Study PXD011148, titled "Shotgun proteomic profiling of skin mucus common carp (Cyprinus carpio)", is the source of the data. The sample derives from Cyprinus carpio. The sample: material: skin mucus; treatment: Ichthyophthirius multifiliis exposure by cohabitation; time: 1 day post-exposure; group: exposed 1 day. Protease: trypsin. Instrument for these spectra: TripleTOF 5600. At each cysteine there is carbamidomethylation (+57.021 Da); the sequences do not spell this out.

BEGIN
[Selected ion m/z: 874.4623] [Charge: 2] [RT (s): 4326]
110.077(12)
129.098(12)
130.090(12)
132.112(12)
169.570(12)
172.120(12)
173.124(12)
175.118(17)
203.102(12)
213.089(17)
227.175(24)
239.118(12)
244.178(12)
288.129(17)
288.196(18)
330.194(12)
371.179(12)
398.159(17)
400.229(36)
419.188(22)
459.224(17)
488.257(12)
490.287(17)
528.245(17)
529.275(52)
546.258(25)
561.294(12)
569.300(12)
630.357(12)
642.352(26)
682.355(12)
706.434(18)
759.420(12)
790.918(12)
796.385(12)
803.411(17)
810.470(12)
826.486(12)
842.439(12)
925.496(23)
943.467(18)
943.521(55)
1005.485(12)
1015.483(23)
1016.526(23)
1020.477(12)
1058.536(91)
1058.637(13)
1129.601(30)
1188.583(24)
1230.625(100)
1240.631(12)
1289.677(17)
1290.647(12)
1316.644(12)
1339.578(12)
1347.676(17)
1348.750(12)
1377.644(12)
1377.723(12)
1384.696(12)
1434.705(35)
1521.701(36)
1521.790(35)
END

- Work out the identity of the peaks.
  y1+ (175.118), b2+ (227.175), y3+ (400.229), y4+ (529.275), y5+ (642.352), y8-H2O+ (925.496), y8+ (943.521), y9+ (1058.536), y10+ (1129.601), y11+ (1230.625), y12+ (1377.723), y13+ (1434.705)

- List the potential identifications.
  LLSGFTADTSLLEPQR (prob. 0.99)

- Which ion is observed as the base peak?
  The ion at m/z 1230.625 is y11+, corresponding to the last 11 residues (TADTSLLEPQR), charge 1+.

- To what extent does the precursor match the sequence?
  The m/z should be 874.4649 in theory, so the error is -3.0 ppm.

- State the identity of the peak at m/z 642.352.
  The ion y5+ accounts for m/z 642.352: the last 5 residues (LEPQR), charge 1+.

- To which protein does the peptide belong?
  Alpha-2-macroglobulin-like isoform X2 (LOC109067848, A0A9Q9Y0I3), residues 1356 to 1371; number of other genes with the same peptide: 2.